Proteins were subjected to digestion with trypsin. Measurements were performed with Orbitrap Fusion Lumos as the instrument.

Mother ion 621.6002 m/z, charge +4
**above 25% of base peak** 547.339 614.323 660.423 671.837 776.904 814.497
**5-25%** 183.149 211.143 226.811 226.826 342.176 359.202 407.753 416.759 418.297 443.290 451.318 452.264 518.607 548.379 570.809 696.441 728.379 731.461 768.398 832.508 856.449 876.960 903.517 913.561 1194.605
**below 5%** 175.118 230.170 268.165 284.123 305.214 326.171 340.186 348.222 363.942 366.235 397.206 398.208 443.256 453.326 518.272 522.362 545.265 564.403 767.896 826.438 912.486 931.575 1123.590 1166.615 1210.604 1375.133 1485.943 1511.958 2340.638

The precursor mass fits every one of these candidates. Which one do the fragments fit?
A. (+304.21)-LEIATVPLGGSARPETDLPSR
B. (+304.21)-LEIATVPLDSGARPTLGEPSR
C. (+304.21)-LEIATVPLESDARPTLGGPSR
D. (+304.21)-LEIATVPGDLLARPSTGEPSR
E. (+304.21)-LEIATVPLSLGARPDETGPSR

Option B.

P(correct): 0.99
Identified fragments: 175.12: y1 | 183.15: int. PL-CO | 211.14: int. PL | 284.12: int. GEP | 305.21: cleaved tag | 326.17: int. PLD | 342.18: y3-NH3 | 359.20: y3 | 397.21: int. LGEP | 418.30: b1 | 518.27: y15(3+) | 518.61: y15(3+) 13C | 545.27: y5 | 547.34: b2 | 570.81: y11(2+) | 614.32: y12(2+) | 660.42: b3 | 671.84: y13(2+) | 728.38: y14(2+) | 731.46: b4 | 767.90: y15-H2O(2+) | 768.40: y15-NH3(2+) | 776.90: y15(2+) | 814.50: b5-H2O | 826.44: y16(2+) | 832.51: b5 | 856.45: y8 | 876.96: y17(2+) | 912.49: y18(2+) | 913.56: b6-H2O | 931.58: b6 | 1123.59: y11-NH3 | 1210.60: y12-NH3